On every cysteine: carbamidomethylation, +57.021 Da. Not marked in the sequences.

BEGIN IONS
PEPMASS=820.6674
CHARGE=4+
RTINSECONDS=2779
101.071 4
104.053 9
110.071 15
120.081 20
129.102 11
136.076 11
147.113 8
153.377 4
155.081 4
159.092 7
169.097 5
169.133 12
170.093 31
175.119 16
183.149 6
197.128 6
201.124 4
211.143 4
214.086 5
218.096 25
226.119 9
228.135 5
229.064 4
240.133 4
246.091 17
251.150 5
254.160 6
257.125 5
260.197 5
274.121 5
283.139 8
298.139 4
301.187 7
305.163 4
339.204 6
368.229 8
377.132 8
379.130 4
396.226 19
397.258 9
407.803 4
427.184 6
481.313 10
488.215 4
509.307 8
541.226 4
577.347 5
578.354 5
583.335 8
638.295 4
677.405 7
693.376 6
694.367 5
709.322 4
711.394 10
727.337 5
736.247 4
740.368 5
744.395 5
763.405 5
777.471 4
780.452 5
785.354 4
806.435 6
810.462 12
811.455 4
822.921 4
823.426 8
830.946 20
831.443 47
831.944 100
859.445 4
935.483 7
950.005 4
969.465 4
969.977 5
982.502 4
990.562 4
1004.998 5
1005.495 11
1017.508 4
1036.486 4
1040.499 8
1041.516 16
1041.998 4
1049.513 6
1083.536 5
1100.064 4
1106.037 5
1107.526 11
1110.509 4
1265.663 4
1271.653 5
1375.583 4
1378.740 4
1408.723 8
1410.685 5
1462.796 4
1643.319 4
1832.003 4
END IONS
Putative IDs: {"LPQGLPAEENMSNTCLKSTGELVVQWHLK": "very strong"}
Monoisotopic mass: 3278.6428 Da
Observed mass: 3278.640 Da
Peak labels:
147.113  y(1)
260.197  y(2)
397.258  y(3)
583.335  y(4)
711.394  y(5)
810.462  y(6)
950.005  y(16)++
744.395  y(19)+++
211.143  b(2)
339.204  b(3)
396.226  b(4)
509.307  b(5)
677.405  b(7)
806.435  b(8)
935.483  b(9)
1049.513  b(10)
1036.486  b(19)++
129.102  y(1)-H2O
694.367  y(5)-NH3
1378.740  y(12)-H2O
183.149  a(2)
368.229  a(4)
481.313  a(5)
283.139  internal PQG
298.139  internal PAE
427.184  internal PAEE
541.226  internal PAEEN
101.071  immonium Q
104.053  immonium M
110.071  immonium H
159.092  immonium W

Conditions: Conditions of this sample: run type: standard. Ions fragmented via HCD. The peptides are synthetic standards.